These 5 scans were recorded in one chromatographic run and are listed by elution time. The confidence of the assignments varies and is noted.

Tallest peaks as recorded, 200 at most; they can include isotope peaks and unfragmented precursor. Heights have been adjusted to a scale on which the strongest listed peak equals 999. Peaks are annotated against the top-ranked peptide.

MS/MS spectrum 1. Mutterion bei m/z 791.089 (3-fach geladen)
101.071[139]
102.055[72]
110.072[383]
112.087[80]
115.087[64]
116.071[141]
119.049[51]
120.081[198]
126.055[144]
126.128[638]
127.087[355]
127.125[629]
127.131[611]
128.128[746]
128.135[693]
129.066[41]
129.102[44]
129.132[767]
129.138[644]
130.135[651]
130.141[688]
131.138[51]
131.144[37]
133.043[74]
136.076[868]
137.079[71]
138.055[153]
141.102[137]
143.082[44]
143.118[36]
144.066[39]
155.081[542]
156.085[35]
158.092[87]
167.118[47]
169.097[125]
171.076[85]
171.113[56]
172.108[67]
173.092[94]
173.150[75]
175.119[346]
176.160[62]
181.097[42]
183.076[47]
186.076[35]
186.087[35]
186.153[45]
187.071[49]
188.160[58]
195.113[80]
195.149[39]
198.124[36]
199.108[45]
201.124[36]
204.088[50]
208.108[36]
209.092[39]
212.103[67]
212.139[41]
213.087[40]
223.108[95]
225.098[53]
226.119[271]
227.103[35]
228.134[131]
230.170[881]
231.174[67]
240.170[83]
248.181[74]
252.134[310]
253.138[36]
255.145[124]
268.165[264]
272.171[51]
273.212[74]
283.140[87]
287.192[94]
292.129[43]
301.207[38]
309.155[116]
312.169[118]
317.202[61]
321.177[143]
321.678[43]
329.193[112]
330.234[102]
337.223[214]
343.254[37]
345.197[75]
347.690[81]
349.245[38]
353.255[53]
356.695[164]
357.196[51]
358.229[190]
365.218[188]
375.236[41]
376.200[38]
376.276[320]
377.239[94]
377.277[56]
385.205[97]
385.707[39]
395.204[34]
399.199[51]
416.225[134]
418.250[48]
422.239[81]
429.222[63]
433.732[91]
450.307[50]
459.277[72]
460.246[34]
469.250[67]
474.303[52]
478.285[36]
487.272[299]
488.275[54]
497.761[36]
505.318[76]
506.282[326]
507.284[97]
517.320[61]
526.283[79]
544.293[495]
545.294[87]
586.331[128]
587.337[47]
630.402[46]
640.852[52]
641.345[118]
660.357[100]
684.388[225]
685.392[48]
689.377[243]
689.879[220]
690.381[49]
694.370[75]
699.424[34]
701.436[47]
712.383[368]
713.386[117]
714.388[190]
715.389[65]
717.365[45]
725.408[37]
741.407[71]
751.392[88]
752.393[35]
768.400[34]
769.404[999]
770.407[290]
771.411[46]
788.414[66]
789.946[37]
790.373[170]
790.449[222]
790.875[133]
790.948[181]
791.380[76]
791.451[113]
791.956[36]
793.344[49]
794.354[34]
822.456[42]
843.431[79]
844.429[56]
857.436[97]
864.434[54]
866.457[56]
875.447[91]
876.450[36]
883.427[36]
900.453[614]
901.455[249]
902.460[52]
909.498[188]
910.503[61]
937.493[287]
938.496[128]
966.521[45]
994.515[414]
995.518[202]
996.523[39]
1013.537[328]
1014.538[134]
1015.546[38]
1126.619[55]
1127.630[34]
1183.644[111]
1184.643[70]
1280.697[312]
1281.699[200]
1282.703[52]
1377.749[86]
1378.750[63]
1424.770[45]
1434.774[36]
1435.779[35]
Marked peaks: 175.119 y1 +R, 272.171 y2 +P, 329.193 y3 +G, 416.225 y4 +S, 586.331 y6 +GI, 714.388 y7 +Q, 843.431 y8 +E, 900.453 y9 +G, 1013.537 y10 +I, 1126.619 y11 +L, 1183.644 y12 +G, 1280.697 y13 +P, 640.852 y13 2+, 1377.749 y14 +P, 689.377 y14 2+, 1434.774 y15 +G, 287.192 b1 +(tmt)-G, 358.229 b2 +A, 487.272 b3 +Q(deam), 544.293 b4 +G, 641.345 b5 +P, 712.383 b6 +A, 769.404 b7 +G, 866.457 b8 +P, 937.493 b9 +A, 994.515 b10 +G, 158.092 y1-NH3, 255.145 y2-NH3, 312.169 y3-NH3, 399.199 y4-NH3, 883.427 y9-NH3, 526.283 b4-H2O, 694.370 b6-H2O, 751.392 b7-H2O, 330.234 a2, 459.277 a3, 684.388 a6, 741.407 a7, 909.498 a9, 966.521 a10, 127.087 int. GP-CO, 129.066 int. AG, 141.102 int. PA-CO, 143.118 int. GL-CO, 155.081 int. GP, 167.118 int. PP-CO, 169.097 int. PA, 171.113 int. GL, 186.087 int. QG, 187.071 int. Q(deam)G, 195.113 int. PP, 201.124 int. IS, 226.119 int. GPA, 252.134 int. GPP, 268.165 int. PGL, 283.140 int. GPAG, 309.155 int. GPPG, 365.218 int. PPGL, 101.071 imm(Q), 102.055 imm(E), 112.087 imm(R-NH3), 230.170 whole tag, 126.128 reporter, 127.125 reporter, 127.131 reporter, 128.128 reporter, 128.135 reporter, 129.132 reporter, 129.138 reporter, 130.135 reporter, 130.141 reporter, 131.138 reporter, 131.144 reporter, 156.085 int. GP M+1, 231.174 whole tag M+1, 253.138 int. GPP M+1, 488.275 b3 M+1, 545.294 b4 M+1, 587.337 y6 M+1, 685.392 a6 M+1, 689.879 y14 2+ M+1, 690.381 y14 2+ M+2, 713.386 b6 M+1, 715.389 y7 M+1, 752.393 b7-H2O M+1, 770.407 b7 M+1, 771.411 b7 M+2, 844.429 y8 M+1, 901.455 y9 M+1, 902.460 y9 M+2, 910.503 a9 M+1, 938.496 b9 M+1, 995.518 b10 M+1, 996.523 b10 M+2, 1014.538 y10 M+1, 1015.546 y10 M+2, 1127.630 y11 M+1, 1184.643 y12 M+1, 1281.699 y13 M+1, 1282.703 y13 M+2, 1378.750 y14 M+1, 1435.779 y15 M+1
Call: (tmt)-GAQ(deam)GPAGPAGPPGLIGEQGISGPR
Confidence in the match: 0.99
Protein match: Collagen alpha-3(VI) chain (COL6A3, P12111) | Residues: 2228-2251

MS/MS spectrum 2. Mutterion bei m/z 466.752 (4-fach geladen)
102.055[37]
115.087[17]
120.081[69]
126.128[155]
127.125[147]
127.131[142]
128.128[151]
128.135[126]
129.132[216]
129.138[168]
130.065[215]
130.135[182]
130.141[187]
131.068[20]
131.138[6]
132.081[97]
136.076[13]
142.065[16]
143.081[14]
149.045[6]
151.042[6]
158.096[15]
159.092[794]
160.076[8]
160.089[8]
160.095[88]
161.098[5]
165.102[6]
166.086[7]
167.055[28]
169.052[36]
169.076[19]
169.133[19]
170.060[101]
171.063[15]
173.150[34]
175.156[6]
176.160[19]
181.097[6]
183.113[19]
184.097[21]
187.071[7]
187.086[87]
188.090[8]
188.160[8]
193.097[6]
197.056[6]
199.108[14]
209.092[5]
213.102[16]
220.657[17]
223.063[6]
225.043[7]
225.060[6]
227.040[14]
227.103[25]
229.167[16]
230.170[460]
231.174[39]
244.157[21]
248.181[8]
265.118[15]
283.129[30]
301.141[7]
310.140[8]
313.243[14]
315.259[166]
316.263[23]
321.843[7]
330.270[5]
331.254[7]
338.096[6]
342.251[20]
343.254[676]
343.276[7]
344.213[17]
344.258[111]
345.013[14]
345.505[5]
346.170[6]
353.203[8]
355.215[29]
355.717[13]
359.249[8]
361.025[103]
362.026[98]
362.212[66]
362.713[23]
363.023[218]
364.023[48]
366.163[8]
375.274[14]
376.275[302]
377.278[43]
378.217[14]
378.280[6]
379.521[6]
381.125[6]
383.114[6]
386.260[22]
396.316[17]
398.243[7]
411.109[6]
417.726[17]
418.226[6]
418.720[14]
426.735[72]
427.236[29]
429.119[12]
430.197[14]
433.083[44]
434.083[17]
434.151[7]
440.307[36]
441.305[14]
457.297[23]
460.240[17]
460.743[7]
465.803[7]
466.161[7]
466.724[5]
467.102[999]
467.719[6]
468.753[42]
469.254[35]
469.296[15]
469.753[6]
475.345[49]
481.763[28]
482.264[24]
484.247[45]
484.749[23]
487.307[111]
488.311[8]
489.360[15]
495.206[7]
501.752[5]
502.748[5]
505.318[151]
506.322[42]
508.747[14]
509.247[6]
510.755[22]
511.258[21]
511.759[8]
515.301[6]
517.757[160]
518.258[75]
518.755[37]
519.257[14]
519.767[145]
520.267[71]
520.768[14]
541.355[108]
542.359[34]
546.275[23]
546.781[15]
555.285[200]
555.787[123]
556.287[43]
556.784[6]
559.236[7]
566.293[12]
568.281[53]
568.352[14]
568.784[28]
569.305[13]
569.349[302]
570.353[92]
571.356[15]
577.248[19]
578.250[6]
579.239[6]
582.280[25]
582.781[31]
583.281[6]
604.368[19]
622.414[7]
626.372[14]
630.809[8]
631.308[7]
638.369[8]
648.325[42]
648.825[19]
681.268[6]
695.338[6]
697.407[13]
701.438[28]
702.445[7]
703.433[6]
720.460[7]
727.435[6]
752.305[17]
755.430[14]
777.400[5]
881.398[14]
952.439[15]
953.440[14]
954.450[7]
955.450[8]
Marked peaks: no assignments
Call: no confident match

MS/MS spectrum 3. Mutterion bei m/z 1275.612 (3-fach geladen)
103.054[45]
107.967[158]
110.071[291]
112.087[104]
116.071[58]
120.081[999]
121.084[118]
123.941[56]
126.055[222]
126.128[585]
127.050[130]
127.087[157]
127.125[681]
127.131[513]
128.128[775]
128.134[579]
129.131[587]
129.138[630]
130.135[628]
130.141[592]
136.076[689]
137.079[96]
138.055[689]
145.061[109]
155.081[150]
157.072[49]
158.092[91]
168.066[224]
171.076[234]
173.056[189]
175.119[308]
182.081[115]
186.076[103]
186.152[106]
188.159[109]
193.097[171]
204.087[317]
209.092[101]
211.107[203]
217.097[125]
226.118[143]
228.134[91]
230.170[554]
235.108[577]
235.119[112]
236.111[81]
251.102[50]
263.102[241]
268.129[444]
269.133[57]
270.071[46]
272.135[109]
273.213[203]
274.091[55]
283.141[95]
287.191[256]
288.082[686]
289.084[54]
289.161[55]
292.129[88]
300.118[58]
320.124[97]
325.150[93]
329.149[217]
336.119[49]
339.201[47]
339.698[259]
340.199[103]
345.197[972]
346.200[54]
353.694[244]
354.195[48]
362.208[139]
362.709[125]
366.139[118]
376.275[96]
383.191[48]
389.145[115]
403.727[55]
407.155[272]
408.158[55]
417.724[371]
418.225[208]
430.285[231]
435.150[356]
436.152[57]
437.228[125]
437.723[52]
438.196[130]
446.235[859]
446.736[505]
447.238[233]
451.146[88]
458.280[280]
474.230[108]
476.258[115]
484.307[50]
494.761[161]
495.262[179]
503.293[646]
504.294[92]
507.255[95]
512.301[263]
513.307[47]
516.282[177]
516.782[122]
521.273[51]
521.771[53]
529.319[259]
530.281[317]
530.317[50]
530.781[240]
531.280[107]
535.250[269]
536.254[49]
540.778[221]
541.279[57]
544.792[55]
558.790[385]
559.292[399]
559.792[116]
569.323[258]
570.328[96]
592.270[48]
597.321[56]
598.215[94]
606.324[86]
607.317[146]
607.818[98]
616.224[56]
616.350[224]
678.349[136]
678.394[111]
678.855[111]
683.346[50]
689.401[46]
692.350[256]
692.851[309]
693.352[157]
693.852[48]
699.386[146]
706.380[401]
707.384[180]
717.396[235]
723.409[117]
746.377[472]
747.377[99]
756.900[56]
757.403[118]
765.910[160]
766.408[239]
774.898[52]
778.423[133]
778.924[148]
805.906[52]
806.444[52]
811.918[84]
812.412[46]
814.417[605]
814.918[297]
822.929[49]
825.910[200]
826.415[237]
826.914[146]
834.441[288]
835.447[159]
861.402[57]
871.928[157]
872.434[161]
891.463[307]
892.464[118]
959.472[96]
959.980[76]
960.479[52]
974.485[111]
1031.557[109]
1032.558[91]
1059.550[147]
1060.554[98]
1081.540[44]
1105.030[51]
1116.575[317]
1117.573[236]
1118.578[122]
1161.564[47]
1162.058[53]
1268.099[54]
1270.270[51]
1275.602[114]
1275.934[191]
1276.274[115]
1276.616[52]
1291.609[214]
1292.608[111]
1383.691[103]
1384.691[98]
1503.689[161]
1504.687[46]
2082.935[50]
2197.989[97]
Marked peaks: 175.119 y1 +R, 289.161 y2 +N, 503.293 y4 +TI, 746.377 y6 +QD, 861.402 y7 +D, 974.485 y8 +I, 1291.609 y11 +STE, 1503.689 y13 +PD, 2197.989 y19, 345.197 b1 +(tmt)-D, 458.280 b2 +I, 529.319 b3 +A, 616.350 b4 +S, 717.396 b5 +T, 476.258 b7 2+ +PH, 540.778 b8 2+ +E, 597.321 b9 2+ +L, 756.900 b11 2+ +YR, 814.417 b12 2+ +N(deam), 871.928 b13 2+ +D, 1105.030 b17 2+, 1161.564 b18 2+ +L, 158.092 y1-NH3, 272.135 y2-NH3, 699.386 b5-H2O, 805.906 b12-NH3 2+, 430.285 a2, 689.401 a5, 1275.602 parent 3+, 300.118 int. PDS, 110.071 imm(H), 112.087 imm(R-NH3), 136.076 imm(Y), 230.170 whole tag, 126.128 reporter, 127.125 reporter, 127.131 reporter, 128.128 reporter, 128.134 reporter, 129.131 reporter, 129.138 reporter, 130.135 reporter, 130.141 reporter, 137.079 imm(Y) M+1, 346.200 b1 M+1, 504.294 y4 M+1, 530.317 b3 M+1, 541.279 b8 2+ M+1, 747.377 y6 M+1, 814.918 b12 2+ M+1, 872.434 b13 2+ M+1, 1162.058 b18 2+ M+1, 1275.934 parent 3+ M+1, 1276.274 parent 3+ M+2, 1276.616 parent 3+ M+3, 1292.608 y11 M+1, 1504.687 y13 M+1
Call: (tmt)-DIASTPHELYRN(deam)DYATMLPDSTEIDQDTINR
Confidence in the match: 0.95
Protein match: Collagen alpha-2(VI) chain (COL6A2, P12110) | Residues: 203-233

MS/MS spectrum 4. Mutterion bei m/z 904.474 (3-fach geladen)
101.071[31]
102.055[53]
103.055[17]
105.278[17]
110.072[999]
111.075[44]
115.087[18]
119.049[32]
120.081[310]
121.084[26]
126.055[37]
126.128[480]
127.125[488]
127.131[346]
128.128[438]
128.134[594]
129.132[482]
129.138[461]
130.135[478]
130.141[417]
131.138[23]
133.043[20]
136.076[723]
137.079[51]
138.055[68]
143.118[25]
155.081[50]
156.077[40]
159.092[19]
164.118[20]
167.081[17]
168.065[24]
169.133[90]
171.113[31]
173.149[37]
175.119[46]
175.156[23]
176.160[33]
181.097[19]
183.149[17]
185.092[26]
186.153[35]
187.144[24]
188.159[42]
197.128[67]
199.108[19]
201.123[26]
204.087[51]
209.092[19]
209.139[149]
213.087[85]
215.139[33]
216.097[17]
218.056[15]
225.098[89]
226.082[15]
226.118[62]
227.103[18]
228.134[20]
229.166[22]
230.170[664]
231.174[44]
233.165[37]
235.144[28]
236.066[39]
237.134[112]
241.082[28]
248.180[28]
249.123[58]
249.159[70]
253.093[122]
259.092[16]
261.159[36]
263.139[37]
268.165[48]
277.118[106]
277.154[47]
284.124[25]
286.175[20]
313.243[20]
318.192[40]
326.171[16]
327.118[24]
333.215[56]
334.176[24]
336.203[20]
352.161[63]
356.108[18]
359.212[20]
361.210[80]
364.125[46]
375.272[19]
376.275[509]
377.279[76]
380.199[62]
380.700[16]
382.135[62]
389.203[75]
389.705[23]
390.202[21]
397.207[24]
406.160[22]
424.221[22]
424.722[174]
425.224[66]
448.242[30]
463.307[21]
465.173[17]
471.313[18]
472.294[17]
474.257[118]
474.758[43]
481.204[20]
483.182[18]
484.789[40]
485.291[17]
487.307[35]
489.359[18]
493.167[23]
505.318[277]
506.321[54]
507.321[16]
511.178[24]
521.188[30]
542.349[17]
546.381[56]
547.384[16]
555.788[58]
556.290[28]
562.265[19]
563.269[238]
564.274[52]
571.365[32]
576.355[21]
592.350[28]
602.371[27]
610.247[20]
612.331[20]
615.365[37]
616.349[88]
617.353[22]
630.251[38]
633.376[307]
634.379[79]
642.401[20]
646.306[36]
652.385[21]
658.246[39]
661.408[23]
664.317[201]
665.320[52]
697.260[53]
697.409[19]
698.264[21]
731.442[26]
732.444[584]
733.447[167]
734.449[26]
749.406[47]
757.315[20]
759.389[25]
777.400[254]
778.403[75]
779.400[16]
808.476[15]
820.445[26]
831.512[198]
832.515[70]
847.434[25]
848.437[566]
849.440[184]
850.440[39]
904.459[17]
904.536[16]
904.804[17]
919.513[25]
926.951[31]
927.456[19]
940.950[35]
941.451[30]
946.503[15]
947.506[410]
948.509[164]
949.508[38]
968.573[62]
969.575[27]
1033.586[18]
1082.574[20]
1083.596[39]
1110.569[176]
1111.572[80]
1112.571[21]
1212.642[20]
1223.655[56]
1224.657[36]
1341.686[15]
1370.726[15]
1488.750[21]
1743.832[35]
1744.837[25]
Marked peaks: 376.275 y1 +K(tmt), 505.318 y2 +E, 633.376 y3 +Q, 732.444 y4 +V, 831.512 y5 +V, 968.573 y6 +H, 484.789 y6 2+, 1083.596 y7 +N(deam), 1212.642 y8 +E, 1341.686 y9 +E, 1488.750 y10 +F, 361.210 b1 +(tmt)-M, 448.242 b2 +S, 563.269 b3 +D, 664.317 b4 +T, 777.400 b5 +L, 848.437 b6 +A, 947.506 b7 +V, 1110.569 b8 +Y, 1223.655 b9 +I, 1370.726 b10 +F, 1743.832 b13 +EEN(deam), 940.950 b14 2+ +H, 487.307 y2-H2O, 615.365 y3-H2O, 616.349 y3-NH3, 646.306 b4-H2O, 759.389 b5-H2O, 333.215 a1, 749.406 a5, 820.445 a6, 919.513 a7, 1082.574 a8, 143.118 int. AV-CO, 171.113 int. AV, 187.144 int. TL-CO, 197.128 int. TL-H2O, 209.139 int. HV-CO, 215.139 int. TL, 225.098 int. N(deam)H-CO, 228.134 int. VQ, 233.165 int. IF-CO, 235.144 int. VY-CO, 237.134 int. HV, 241.082 int. EE-H2O, 249.123 int. FE-CO, 249.159 int. YI-CO, 253.093 int. N(deam)H, 259.092 int. EE, 261.159 int. IF, 263.139 int. VY, 268.165 int. TLA-H2O, 277.118 int. FE, 277.154 int. YI, 286.175 int. TLA, 334.176 int. AVY, 336.203 int. HVV, 352.161 int. N(deam)HV, 364.125 int. EN(deam)H-H2O, 382.135 int. EN(deam)H, 390.202 int. IFE, 406.160 int. FEE, 424.221 int. YIF, 481.204 int. EN(deam)HV, 511.178 int. EEN(deam)H, 521.188 int. FEEN(deam), 101.071 imm(Q), 102.055 imm(E), 110.072 imm(H), 120.081 imm(F), 136.076 imm(Y), 230.170 whole tag, 126.128 reporter, 127.125 reporter, 127.131 reporter, 128.128 reporter, 128.134 reporter, 129.132 reporter, 129.138 reporter, 130.135 reporter, 130.141 reporter, 131.138 reporter, 111.075 imm(H) M+1, 121.084 imm(F) M+1, 137.079 imm(Y) M+1, 231.174 whole tag M+1, 377.279 y1 M+1, 485.291 y6 2+ M+1, 506.321 y2 M+1, 507.321 y2 M+2, 564.274 b3 M+1, 617.353 y3-NH3 M+1, 634.379 y3 M+1, 665.320 b4 M+1, 733.447 y4 M+1, 734.449 y4 M+2, 778.403 b5 M+1, 779.400 b5 M+2, 832.515 y5 M+1, 849.440 b6 M+1, 850.440 b6 M+2, 941.451 b14 2+ M+1, 948.509 b7 M+1, 949.508 b7 M+2, 969.575 y6 M+1, 1111.572 b8 M+1, 1112.571 b8 M+2, 1224.657 b9 M+1, 1744.837 b13 M+1
Call: (tmt)-MSDTLAVYIFEEN(deam)HVVQEK(tmt)
Confidence in the match: 0.98
Protein match: MAM domain-containing protein 2 (MAMDC2, Q7Z304) | Residues: 424-442

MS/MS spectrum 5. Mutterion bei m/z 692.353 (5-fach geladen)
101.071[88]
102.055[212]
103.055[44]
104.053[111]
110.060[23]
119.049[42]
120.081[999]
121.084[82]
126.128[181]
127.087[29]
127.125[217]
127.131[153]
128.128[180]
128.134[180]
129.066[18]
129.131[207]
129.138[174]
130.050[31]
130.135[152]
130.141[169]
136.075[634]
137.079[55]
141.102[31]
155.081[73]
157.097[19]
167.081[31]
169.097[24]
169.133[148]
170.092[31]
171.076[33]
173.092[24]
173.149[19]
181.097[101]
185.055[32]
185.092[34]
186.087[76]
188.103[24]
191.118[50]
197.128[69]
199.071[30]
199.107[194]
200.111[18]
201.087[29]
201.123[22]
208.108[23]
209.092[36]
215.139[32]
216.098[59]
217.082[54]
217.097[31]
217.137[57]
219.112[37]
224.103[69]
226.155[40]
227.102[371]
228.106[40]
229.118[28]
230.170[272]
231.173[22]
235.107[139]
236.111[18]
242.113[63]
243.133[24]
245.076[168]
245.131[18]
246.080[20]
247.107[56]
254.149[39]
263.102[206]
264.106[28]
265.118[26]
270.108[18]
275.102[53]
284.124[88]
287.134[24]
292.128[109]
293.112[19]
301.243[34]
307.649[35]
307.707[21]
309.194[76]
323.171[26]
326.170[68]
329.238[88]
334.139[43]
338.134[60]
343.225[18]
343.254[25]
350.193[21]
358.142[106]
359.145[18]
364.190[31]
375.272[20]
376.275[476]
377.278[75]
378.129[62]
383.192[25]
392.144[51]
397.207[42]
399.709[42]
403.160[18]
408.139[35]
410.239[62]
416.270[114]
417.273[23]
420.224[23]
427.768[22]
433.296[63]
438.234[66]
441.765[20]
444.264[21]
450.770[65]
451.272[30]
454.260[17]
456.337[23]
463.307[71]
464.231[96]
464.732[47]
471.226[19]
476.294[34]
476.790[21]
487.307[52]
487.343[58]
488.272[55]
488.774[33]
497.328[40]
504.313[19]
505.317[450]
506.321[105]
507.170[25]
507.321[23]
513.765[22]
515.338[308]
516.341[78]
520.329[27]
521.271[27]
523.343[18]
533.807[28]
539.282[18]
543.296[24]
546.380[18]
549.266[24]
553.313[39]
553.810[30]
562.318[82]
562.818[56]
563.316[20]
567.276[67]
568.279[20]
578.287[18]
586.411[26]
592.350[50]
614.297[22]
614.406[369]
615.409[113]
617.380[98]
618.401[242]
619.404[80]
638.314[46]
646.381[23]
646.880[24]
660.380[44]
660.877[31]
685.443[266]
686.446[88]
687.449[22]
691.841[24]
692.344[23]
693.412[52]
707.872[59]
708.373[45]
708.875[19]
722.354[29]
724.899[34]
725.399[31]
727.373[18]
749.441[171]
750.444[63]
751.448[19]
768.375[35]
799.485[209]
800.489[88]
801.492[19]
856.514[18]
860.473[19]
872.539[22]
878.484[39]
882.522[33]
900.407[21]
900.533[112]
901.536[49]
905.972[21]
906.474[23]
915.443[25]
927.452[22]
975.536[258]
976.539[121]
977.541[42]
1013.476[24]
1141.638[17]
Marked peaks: 376.275 y1 +K(tmt), 505.317 y2 +E, 618.401 y3 +L, 749.441 y4 +M, 878.484 y5 +E, 975.536 y6 +P, 488.272 y6 2+, 329.238 b1 +(tmt)-V, 416.270 b2 +S, 515.338 b3 +V, 614.406 b4 +V, 685.443 b5 +A, 799.485 b6 +N, 900.533 b7 +T, 1141.638 b10 +PSG, 487.307 y2-H2O, 860.473 y5-H2O, 543.296 y7-H2O 2+, 497.328 b3-H2O, 882.522 b7-H2O, 301.243 a1, 487.343 a3, 586.411 a4, 872.539 a7, 127.087 int. GP-CO, 155.081 int. GP, 157.097 int. PS-CO, 167.081 int. PS-H2O, 169.133 int. PV-CO, 173.092 int. EA-CO, 181.097 int. TP-H2O, 185.092 int. PS, 186.087 int. AN, 188.103 int. NT-CO, 191.118 int. AF-CO, 197.128 int. PV, 199.107 int. TP, 201.087 int. EA, 201.123 int. VE-CO, 209.092 int. PE-H2O, 215.139 int. LE-CO, 216.098 int. NT, 217.082 int. DE-CO, 217.137 int. ML-CO, 219.112 int. AF, 224.103 int. PSG-H2O, 227.102 int. PE, 229.118 int. VE, 235.107 int. FD-CO, 242.113 int. PSG, 243.133 int. LE, 245.076 int. DE, 245.131 int. ML, 254.149 int. GPV, 263.102 int. FD, 265.118 int. EY-CO, 275.102 int. EY-H2O, 287.134 int. ANT, 292.128 int. YQ, 293.112 int. EY, 326.170 int. PVE, 334.139 int. AFD, 358.142 int. PEM, 378.129 int. DFD, 383.192 int. GPVE, 392.144 int. FDE, 397.207 int. PVEA, 408.139 int. DEY, 438.234 int. PSGPV, 471.226 int. PEML, 507.170 int. DFDE, 567.276 int. PSGPVE, 101.071 imm(Q), 102.055 imm(E), 104.053 imm(M), 120.081 imm(F), 136.075 imm(Y), 230.170 whole tag, 126.128 reporter, 127.125 reporter, 127.131 reporter, 128.128 reporter, 128.134 reporter, 129.131 reporter, 129.138 reporter, 130.135 reporter, 130.141 reporter, 121.084 imm(F) M+1, 137.079 imm(Y) M+1, 200.111 int. TP M+1, 228.106 int. PE M+1, 231.173 whole tag M+1, 236.111 int. FD-CO M+1, 246.080 int. DE M+1, 264.106 int. FD M+1, 359.145 int. PEM M+1, 377.278 y1 M+1, 417.273 b2 M+1, 488.774 y6 2+ M+1, 506.321 y2 M+1, 507.321 y2 M+2, 516.341 b3 M+1, 568.279 int. PSGPVE M+1, 615.409 b4 M+1, 619.404 y3 M+1, 686.446 b5 M+1, 687.449 b5 M+2, 750.444 y4 M+1, 751.448 y4 M+2, 800.489 b6 M+1, 801.492 b6 M+2, 901.536 b7 M+1, 976.539 y6 M+1, 977.541 y6 M+2
Call: (tmt)-VSVVANTPSGPVEAFDFDEYQPEMLEK(tmt) at M+1
Confidence in the match: 0.98
Protein match: Collagen alpha-3(VI) chain (COL6A3, P12111) | Residues: 1887-1913

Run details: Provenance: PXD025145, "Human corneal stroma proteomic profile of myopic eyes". Sampled organism(s): Homo sapiens. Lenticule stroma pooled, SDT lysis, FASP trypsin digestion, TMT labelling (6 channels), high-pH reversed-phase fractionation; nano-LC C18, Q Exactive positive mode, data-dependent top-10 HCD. Sample conditions: run type: fraction series; material: corneal stroma tissue (surgical lenticule); clinical group: myopia; tmt channels: low myopia (3 pools) and high myopia (3 pools); fraction: fraction 5. Digestion enzyme: trypsin. Fragment spectra were generated by HCD and measured on Q Exactive.